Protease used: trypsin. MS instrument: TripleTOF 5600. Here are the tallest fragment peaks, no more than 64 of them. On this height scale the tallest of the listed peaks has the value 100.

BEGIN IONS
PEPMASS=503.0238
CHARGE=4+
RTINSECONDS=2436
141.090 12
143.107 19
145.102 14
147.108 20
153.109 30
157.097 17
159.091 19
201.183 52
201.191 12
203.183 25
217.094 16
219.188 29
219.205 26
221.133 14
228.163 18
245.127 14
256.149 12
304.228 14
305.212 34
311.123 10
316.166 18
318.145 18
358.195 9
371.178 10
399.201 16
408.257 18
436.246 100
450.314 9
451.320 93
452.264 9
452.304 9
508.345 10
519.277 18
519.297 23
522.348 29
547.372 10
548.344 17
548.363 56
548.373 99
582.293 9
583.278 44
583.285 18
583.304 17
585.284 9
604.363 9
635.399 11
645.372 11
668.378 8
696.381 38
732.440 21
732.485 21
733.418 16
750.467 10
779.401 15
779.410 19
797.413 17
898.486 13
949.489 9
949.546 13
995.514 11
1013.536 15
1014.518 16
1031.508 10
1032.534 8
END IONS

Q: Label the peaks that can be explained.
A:
305.212 intact tag
408.257 a1
436.246 b1
451.320 y1
548.373 y2
583.285 b2
635.399 y3
668.378 a3
696.381 b3
732.440 y4
733.418 b4-CH4SO
779.410 b4-H2O
797.413 b4
1031.508 b6

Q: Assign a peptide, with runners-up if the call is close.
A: [iTRAQ8plex]-MM[Oxidation]LTFSVFPSPK[iTRAQ8plex] 90%; or [iTRAQ8plex]-M[Oxidation]MLTFSVFPSPK[iTRAQ8plex] 10%

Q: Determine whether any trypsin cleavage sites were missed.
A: None present.

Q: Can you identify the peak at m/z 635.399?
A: m/z 635.399 is identified as y3, representing the last 3 residues (SPK), charge 1+.

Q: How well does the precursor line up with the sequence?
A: Calc. m/z 503.0320, error -16.2 ppm.